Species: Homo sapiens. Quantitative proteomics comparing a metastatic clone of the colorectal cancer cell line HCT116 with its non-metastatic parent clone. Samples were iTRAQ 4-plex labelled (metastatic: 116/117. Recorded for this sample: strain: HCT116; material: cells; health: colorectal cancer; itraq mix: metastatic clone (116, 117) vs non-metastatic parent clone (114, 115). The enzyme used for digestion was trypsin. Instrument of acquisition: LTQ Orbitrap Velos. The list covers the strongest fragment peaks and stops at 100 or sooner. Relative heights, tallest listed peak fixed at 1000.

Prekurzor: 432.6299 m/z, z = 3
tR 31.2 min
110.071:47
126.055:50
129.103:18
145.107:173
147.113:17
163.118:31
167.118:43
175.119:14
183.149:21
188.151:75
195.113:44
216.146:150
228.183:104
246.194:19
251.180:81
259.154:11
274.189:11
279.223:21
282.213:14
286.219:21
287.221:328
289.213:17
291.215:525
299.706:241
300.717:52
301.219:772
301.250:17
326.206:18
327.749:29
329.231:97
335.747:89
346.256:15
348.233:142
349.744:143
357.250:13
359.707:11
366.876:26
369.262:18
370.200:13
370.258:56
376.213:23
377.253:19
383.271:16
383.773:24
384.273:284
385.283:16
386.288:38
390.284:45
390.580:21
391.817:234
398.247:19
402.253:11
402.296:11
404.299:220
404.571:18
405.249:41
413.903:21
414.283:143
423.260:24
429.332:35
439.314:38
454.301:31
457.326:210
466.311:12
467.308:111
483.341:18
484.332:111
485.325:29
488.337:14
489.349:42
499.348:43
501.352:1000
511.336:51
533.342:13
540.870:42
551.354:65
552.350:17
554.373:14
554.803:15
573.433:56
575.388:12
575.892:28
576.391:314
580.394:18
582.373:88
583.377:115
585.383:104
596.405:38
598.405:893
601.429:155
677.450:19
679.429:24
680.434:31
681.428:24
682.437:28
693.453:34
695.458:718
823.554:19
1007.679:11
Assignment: (+144.10)-ALK(+144.10)PPPIK(+144.10), 99%
Modified residues: an iTRAQ 4-plex tag on the N-terminus, an iTRAQ 4-plex tag on K3 and an iTRAQ 4-plex tag on K8 | Precursor mass error: -1.8 ppm | Explained intensity: 61% | Bonds covered: 7 of 7 | From protein: X-ray repair cross-complementing protein 6 (XRCC6, P12956) | Residues: 280-287 | Organism: Homo sapiens | Order taken from the database: none
Identified fragments:
291.215  y(1) +K(+144.10)
404.299  y(2) +I
501.352  y(3) +P
251.180  y(3)^2+
598.405  y(4) +P
299.706  y(4)^2+
695.458  y(5) +P
348.233  y(5)^2+
484.332  y(6)^2+ +K(+144.10)
540.870  y(7)^2+ +L
216.146  b(1) +(+144.10)-A
329.231  b(2) +L
601.429  b(3) +K(+144.10)
301.219  b(3)^2+
349.744  b(4)^2+ +P
274.189  y(1)-NH3
386.288  y(2)-H2O
483.341  y(3)-H2O
580.394  y(4)-H2O
188.151  a(1)
573.433  a(3)
167.118  internal PP-CO
195.113  internal PP
370.258  internal K(+144.10)P
405.249  internal PPPI
467.308  internal K(+144.10)PP